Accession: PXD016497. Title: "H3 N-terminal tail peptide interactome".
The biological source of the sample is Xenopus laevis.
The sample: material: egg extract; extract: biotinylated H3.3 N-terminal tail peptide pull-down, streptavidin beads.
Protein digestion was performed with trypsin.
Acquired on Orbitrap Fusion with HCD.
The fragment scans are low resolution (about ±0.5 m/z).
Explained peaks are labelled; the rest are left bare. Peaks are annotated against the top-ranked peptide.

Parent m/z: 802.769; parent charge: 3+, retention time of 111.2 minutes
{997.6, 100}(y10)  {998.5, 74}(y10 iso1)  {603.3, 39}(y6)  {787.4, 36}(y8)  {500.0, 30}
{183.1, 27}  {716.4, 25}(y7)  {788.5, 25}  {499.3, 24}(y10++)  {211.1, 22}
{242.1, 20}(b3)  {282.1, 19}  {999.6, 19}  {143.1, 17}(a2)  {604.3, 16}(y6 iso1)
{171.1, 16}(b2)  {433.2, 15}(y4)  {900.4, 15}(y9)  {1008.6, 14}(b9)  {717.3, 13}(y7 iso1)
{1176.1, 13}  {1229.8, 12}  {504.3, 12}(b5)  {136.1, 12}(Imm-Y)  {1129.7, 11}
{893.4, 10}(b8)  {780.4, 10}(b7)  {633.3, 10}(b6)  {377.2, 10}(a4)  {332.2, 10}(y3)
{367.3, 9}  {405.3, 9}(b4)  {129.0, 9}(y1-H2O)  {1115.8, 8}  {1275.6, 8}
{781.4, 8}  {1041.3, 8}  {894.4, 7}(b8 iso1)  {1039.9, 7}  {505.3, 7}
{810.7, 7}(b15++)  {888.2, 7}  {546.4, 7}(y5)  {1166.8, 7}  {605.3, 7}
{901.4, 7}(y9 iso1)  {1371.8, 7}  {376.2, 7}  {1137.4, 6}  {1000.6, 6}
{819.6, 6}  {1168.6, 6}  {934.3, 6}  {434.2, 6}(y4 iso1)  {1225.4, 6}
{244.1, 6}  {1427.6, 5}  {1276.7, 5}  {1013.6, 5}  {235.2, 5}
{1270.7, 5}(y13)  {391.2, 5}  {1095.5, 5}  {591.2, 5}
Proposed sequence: GIAYVEFLDQSSVPLAIGLTGQK
Probability: 99%
PTMs: none | Formula: C110H176N26O34 | Calculated monoisotopic mass: 2405.2842 Da | Backbone bonds with an ion: 17 of 22 | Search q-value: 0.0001 | Observed mass: 2405.285 Da